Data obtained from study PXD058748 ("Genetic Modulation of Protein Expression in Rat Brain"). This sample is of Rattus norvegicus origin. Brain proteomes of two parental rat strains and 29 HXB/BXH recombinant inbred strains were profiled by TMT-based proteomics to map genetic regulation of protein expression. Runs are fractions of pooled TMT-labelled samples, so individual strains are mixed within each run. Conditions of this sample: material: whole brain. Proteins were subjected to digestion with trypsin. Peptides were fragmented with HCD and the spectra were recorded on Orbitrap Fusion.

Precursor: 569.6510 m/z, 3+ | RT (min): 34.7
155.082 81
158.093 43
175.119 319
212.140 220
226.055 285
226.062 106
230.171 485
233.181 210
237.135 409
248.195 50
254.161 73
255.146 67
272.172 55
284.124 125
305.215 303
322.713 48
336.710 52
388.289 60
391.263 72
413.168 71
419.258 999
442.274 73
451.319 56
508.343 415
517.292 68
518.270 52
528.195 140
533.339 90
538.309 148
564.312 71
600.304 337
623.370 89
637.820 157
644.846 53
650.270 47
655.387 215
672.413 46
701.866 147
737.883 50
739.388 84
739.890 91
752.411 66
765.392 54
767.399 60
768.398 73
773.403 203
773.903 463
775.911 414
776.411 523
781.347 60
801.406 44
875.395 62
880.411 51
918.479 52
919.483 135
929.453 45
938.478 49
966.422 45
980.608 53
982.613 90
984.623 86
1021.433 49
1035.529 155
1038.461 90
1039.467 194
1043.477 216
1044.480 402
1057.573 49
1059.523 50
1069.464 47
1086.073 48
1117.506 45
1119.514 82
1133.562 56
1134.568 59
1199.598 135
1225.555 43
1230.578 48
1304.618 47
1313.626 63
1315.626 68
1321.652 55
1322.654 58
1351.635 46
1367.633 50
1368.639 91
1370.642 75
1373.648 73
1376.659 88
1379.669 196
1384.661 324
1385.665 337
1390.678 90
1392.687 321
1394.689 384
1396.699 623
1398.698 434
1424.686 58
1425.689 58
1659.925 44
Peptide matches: {"[TMTpro]-NPRPGEEDGK[TMTpro]": "99%"}
Matched intensity: 21% | Backbone bonds with an ion: 7 of 9 | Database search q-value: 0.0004 | Measured neutral mass: 1705.931 Da | Residues the ladder does not order: P2-R3, G5-E6
Identified fragments:
- 451.319: y1
- 508.343: y2
- 623.370: y3
- 752.411: y4
- 938.478: y6
- 1035.529: y7
- 518.270: y7^2+
- 644.846: y9^2+
- 419.258: b1
- 672.413: b3
- 336.710: b3^2+
- 1199.598: b8
- 600.304: b8^2+
- 655.387: b3-NH3
- 391.263: a1
- 305.215: intact tag